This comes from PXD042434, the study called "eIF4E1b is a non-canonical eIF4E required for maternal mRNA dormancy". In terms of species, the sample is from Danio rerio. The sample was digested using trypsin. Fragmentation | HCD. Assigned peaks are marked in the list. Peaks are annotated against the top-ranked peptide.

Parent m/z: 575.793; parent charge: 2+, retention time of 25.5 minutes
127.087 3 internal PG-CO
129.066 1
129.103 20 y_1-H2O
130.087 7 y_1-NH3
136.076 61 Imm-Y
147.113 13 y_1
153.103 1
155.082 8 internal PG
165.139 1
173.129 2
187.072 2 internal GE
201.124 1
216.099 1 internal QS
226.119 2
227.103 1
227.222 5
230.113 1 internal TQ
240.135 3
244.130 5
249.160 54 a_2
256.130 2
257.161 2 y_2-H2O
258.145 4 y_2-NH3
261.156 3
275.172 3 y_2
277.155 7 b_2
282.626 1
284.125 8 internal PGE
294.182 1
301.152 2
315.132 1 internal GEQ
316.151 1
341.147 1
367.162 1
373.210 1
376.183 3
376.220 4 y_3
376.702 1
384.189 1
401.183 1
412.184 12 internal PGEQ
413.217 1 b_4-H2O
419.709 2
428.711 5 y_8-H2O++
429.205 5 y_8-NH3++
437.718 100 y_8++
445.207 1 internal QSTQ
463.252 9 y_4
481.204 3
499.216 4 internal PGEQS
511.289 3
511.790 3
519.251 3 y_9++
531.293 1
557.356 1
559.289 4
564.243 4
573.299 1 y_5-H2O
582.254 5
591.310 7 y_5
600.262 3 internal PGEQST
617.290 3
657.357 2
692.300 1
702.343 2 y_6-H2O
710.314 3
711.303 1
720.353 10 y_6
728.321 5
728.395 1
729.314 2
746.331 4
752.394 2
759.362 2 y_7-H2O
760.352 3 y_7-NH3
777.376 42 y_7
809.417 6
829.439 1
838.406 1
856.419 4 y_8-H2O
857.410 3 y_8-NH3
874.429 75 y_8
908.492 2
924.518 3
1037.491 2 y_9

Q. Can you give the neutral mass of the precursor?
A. It comes to 1149.571 Da, via (m/z − 1.00728) × 2.

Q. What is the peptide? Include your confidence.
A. LYPGEQSTQK (0.99)

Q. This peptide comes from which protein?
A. Uncharacterized protein isoform X1 (LOC137489063, A0AC58IMU1), residues 5382 to 5391.

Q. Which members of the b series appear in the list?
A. b2.

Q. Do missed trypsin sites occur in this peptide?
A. Count: 0.